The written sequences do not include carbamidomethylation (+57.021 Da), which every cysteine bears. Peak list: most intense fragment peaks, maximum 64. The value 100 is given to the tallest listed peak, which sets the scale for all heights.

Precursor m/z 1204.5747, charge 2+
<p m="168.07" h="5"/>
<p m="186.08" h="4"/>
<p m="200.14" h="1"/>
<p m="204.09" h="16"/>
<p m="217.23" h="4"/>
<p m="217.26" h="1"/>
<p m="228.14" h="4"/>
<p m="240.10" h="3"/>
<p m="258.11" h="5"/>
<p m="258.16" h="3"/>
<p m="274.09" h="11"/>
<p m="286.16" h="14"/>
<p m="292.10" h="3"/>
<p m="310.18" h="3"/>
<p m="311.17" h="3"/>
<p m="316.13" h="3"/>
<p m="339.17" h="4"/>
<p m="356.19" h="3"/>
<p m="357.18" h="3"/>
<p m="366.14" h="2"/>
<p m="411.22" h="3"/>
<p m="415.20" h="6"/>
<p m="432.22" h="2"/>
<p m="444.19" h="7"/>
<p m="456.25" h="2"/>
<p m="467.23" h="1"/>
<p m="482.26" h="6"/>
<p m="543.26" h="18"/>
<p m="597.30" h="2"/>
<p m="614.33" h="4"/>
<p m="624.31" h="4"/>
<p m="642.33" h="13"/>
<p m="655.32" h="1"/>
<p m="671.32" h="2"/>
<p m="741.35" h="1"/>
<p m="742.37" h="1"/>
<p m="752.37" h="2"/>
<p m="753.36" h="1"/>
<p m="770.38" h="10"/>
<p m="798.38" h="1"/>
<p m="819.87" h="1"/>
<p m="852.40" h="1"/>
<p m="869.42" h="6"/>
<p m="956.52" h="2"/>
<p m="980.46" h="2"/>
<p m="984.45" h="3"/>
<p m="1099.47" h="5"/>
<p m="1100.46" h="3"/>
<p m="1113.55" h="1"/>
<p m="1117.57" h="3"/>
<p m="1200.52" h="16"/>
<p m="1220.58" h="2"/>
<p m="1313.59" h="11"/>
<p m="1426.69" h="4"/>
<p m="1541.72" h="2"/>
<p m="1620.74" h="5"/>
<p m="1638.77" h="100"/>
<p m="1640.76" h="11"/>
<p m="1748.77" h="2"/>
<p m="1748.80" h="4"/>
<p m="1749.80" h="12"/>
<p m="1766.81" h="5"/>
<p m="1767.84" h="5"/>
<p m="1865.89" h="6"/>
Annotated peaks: y2 (310.18); y3 (411.22); y4 (482.26); y6 (741.35); y7 (869.42); y8 (984.45); y9 (1099.47); y10 (1200.52); y11 (1313.59); y12 (1426.69); y13 (1541.72); y14 (1638.77); y15 (1766.81); y16 (1865.89); b2 (286.16); b3 (415.20); b4 (543.26); b5 (642.33); b6 (770.38); y7-NH3 (852.40); y14-H2O (1620.74); y15-H2O (1748.80); y15-NH3 (1749.80); b5-H2O (624.31); b6-H2O (752.37); b6-NH3 (753.36); a2 (258.16); int. QV-CO (200.14); int. QV (228.14); int. EQ-H2O (240.10); int. EQ (258.11); int. WE (316.13); int. EQV-H2O (339.17); int. QVQ (356.19); int. EQV (357.18); int. WEQ (444.19)
Top hit: VWEQVQPDLLTDDQCVATYK
Match confidence: near certain
Lower-ranked matches: none in contention
Elemental formula: C106H162N26O36S; Monoisotopic mass: 2407.1366 Da; Precursor error: -0.7 ppm; Backbone bonds with an ion: 16 of 19; From protein: Aminoacyl tRNA synthase complex-interacting multifunctional protein 1a (aimp1a, Q0P3U2); Residues: 273-292; Species: Danio rerio; Measured neutral mass: 2407.135 Da

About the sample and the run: Species sampled: Danio rerio. Digestion: trypsin. The data come from Q Exactive HF. The software merged each recognised isotope cluster into one peak at charge 1.